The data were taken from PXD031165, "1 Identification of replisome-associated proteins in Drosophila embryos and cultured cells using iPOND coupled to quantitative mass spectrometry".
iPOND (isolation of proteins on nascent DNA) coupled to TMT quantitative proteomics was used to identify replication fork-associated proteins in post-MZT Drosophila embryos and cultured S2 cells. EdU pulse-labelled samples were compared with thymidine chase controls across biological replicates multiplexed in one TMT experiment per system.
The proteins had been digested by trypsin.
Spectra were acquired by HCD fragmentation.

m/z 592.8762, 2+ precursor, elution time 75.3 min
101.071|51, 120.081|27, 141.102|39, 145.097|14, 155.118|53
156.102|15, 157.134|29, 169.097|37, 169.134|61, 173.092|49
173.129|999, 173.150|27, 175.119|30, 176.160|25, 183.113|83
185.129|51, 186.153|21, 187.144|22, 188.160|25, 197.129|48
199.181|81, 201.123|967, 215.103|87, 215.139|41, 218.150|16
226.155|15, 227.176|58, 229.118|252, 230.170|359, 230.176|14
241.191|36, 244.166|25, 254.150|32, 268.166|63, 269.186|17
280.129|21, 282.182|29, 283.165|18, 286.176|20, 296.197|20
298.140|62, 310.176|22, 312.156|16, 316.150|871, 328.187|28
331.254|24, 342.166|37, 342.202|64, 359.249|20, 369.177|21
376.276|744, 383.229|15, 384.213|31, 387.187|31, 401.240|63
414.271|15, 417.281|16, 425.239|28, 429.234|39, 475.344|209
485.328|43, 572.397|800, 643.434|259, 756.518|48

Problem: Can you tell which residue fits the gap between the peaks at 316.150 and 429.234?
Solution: Gap 113.084: leucine or isoleucine (L/I), residue mass 113.084.

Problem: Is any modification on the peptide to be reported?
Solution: Yes, namely a TMT 6/10/11-plex tag on K9.

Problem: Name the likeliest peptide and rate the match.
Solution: TVDILAPVK(+229.16)
Certainty: very high
Other possibilities: -

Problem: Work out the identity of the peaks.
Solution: a2 (173.129), b2 (201.123), b3 (316.150), y3 (572.397), y1 (376.276), intact tag (230.170), y4 (643.434), int(DI) (229.118), y2 (475.344), int(VD) (215.103), b2-H2O (183.113), int(IL-CO) (199.181), int(DIL) (342.202), int(APV) (268.166), a4 (401.240), b3-H2O (298.140), int(PV-CO) (169.134), int(IL) (227.176), int(LA) (185.129), int(PV) (197.129), y5 (756.518), int(AP-CO) (141.102), b4 (429.234), int(AP) (169.097), int(LAP) (282.182), int(LA-CO) (157.134), int(VDI) (328.187), y1-NH3 (359.249)

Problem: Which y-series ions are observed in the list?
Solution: y1, y2, y3, y4 and y5.

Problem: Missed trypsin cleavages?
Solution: No missed sites.

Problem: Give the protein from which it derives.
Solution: Titin (clone 1.14, B7Z0I8), residues 2712 to 2720; it is shared, with other genes numbering 1.

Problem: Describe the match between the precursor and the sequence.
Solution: Error -0.1 ppm vs. calculated m/z 592.8762.